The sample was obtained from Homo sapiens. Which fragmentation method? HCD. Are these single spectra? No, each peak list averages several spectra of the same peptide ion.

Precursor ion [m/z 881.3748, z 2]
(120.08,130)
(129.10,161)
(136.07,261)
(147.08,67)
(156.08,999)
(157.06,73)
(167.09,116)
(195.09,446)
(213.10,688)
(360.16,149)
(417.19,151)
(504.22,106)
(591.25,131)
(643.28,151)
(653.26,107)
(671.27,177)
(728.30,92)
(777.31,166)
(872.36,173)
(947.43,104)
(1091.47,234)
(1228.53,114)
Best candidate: SSSSGQHGSGLGESSGFGH (prob. 0.99)
Chemical formula: C70H104N24O30 | Matched intensity: 89% | Backbone bonds with an ion: 12 of 18 | Species: Homo sapiens
Matched peaks:
120.08	immonium F
147.08	a2
156.08	y1
157.06	b2-H2O
195.09	y2-H2O
213.10	y2
360.16	y3
417.19	y4
504.22	y5
591.25	y6
643.28	a7
653.26	b7-H2O
671.27	b7
728.30	b8
777.31	y8
872.36	b10
947.43	y10
1091.47	y12
1228.53	y13